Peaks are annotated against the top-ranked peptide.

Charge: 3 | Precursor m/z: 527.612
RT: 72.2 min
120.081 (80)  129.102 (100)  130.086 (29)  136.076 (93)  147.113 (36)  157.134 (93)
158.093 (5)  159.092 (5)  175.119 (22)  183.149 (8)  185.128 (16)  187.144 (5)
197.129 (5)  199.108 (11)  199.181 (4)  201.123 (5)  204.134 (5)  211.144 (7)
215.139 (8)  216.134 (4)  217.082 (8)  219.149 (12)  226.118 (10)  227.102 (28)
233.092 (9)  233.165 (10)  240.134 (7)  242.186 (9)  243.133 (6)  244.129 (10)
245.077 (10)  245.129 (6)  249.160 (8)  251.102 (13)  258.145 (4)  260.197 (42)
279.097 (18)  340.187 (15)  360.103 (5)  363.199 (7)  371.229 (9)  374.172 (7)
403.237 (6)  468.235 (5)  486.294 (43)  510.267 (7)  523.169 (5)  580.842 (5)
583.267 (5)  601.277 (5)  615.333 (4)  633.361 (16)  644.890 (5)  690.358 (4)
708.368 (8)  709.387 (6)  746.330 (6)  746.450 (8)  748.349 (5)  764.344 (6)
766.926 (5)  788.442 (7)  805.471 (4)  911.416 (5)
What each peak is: {"y_1": 147.113, "y_2": 260.197, "y_4": 486.294, "y_5": 633.361, "y_6": 746.450, "b_2": 185.128, "y_1-H2O": 129.102, "y_1-NH3": 130.086, "y_2-H2O": 242.186, "y_3-H2O": 371.229, "a_2": 157.134, "internal PE-CO": 199.108, "internal EL-CO": 215.139, "internal DK-CO": 216.134, "internal DE-CO": 217.082, "internal PE": 227.102, "internal EL": 243.133, "internal DK": 244.129, "internal DE": 245.077, "internal FP": 245.129, "internal YD-CO": 251.102, "internal YD": 279.097, "internal PEL": 340.187, "internal DED": 360.103, "internal FPE": 374.172, "internal YDED": 523.169, "imm F": 120.081, "imm Y": 136.076}
Likeliest peptide: ALYDEDKLFPELK 99%
Modified residues: none; Molecular formula: C74H113N15O23; Source protein: Uncharacterized protein (TDE_2244, Q73KH4); Protein positions: 199-211; Organism: Treponema denticola; Residues whose order the peaks leave open: A1-L2, Y3-K7, P10-E11

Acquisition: The sample comes from Treponema denticola ATCC 35405. Peptides were produced with trypsin as the protease. MS instrument: Q Exactive.